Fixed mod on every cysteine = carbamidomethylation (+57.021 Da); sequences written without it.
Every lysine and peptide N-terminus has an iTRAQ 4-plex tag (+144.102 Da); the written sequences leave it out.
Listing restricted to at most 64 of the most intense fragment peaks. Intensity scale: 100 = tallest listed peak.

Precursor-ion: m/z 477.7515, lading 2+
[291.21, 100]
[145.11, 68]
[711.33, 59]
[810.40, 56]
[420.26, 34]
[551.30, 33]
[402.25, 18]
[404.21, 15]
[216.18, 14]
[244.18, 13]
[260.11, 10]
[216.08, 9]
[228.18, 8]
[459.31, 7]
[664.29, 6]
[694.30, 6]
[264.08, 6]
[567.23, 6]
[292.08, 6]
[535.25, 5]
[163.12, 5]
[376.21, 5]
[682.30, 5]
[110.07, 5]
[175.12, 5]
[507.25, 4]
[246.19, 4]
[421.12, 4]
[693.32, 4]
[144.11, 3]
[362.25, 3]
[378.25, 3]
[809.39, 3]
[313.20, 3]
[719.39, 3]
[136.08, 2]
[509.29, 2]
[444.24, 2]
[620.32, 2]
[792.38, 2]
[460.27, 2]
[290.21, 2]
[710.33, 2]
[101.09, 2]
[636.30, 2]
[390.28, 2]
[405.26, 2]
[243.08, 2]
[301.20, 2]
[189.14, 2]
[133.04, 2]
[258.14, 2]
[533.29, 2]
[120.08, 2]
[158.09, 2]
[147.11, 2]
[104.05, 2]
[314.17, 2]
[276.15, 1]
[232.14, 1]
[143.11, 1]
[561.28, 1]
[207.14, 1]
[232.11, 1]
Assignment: VCYAAAR
Confidence: fair, 70%
Other candidates: something else, speculative, 30%
Precursor neutral mass: 953.488 Da
Interpreted peaks: 133.04 (Imm-C(cam)); 136.08 (Imm-Y); 158.09 (y(1)-NH3); 175.12 (y(1)); 216.18 (a(1)); 244.18 (b(1)); 276.15 (y(5)++); 376.21 (a(2)); 404.21 (b(2)); 551.30 (y(5)); 694.30 (y(6)-NH3); 711.33 (y(6))

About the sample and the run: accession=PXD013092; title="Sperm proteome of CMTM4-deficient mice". The sample was taken from Mus musculus. Experimental condition: material: sperm; itraq mix: Cmtm4 knockout and wild type. The sample was digested using trypsin. Which instrument? Q Exactive.